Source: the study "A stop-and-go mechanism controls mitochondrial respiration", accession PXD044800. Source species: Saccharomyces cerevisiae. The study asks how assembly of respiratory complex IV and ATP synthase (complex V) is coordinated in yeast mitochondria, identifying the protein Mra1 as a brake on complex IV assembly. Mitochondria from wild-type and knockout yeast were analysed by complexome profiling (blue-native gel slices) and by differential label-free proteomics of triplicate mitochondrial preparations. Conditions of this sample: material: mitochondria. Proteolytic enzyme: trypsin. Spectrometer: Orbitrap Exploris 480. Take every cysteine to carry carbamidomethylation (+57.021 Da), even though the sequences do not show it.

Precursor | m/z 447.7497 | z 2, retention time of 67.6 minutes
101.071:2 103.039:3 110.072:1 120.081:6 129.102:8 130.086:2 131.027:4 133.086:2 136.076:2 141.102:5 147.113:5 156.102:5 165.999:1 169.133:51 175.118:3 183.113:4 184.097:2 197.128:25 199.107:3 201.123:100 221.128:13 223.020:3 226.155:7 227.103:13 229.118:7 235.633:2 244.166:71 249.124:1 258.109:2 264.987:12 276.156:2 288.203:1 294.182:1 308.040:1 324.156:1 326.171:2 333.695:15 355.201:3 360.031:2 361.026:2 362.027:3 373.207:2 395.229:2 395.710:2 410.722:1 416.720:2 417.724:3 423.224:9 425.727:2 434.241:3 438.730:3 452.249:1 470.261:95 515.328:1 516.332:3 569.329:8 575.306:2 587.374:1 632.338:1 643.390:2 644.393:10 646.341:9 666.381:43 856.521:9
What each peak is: 129.102: y1-H2O; 130.086: y1-NH3; 147.113: y1; 169.133: int. PV-CO; 197.128: int. PV; 199.107: int. PE-CO; 201.123: a2; 226.155: y2-H2O; 227.103: int. PE; 229.118: b2; 235.633: y4 2+; 244.166: y2; 294.182: int. PVP; 324.156: int. PEP; 326.171: b3; 333.695: y6 2+; 355.201: y3-H2O; 373.207: y3; 423.224: int. PVPE; 452.249: y4-H2O; 470.261: y4; 569.329: y5; 666.381: y6
Best hit: DIPVPEPK - very strong, 99%
Molecular formula: C41H67N9O13 | Monoisotopic mass: 893.4858 Da | Intensity explained: 77% | Bonds covered: 6 of 7 | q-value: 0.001 | Protein: Alcohol dehydrogenase 3, mitochondrial (ADH3, P07246) | Organism: Saccharomyces cerevisiae | Precursor neutral mass: 893.485 Da